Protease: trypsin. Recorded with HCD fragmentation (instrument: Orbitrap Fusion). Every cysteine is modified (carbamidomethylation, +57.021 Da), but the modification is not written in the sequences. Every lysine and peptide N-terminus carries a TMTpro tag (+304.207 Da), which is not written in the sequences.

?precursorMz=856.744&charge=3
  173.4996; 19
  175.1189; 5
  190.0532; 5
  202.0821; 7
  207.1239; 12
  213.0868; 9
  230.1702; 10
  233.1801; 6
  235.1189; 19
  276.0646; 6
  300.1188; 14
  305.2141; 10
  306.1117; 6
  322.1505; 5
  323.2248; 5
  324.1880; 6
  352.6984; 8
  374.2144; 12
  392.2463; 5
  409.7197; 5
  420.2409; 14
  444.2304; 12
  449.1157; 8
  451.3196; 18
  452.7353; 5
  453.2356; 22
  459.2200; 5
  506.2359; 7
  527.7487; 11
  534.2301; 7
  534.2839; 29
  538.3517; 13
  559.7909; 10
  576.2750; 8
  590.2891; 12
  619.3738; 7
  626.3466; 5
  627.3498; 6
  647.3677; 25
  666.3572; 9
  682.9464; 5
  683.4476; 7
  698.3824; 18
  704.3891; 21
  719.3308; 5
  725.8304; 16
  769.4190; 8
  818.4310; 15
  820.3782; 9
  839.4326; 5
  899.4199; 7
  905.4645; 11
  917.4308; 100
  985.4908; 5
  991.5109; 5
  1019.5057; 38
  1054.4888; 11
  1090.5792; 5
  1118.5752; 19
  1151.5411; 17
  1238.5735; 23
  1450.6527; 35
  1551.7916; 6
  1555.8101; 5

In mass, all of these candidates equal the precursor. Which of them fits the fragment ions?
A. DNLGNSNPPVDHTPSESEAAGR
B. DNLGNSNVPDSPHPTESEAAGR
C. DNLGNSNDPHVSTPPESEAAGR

DNLGNSNVPDSPHPTESEAAGR (B). Matched b and y ions stand at 11 for A, 22 for B and 11 for C.

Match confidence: very high, 99%
Assignments:
m/z 175.1189: y(1)
m/z 374.2144: y(4)
m/z 590.2891: y(6)
m/z 719.3308: y(7)
m/z 820.3782: y(8)
m/z 917.4308: y(9)
m/z 459.2200: y(9)++
m/z 1054.4888: y(10)
m/z 527.7487: y(10)++
m/z 1151.5411: y(11)
m/z 576.2750: y(11)++
m/z 1238.5735: y(12)
m/z 1450.6527: y(14)
m/z 725.8304: y(14)++
m/z 420.2409: b(1)
m/z 534.2839: b(2)
m/z 647.3677: b(3)
m/z 704.3891: b(4)
m/z 818.4310: b(5)
m/z 905.4645: b(6)
m/z 1019.5057: b(7)
m/z 1118.5752: b(8)
m/z 899.4199: y(9)-H2O
m/z 392.2463: a(1)
m/z 619.3738: a(3)
m/z 991.5109: a(7)
m/z 1090.5792: a(8)
m/z 202.0821: int NS
m/z 207.1239: int PH-CO
m/z 213.0868: int PD
m/z 235.1189: int PH
m/z 300.1188: int PDS
m/z 322.1505: int SPH
m/z 534.2301: int PDSPH
m/z 305.2141: intact tag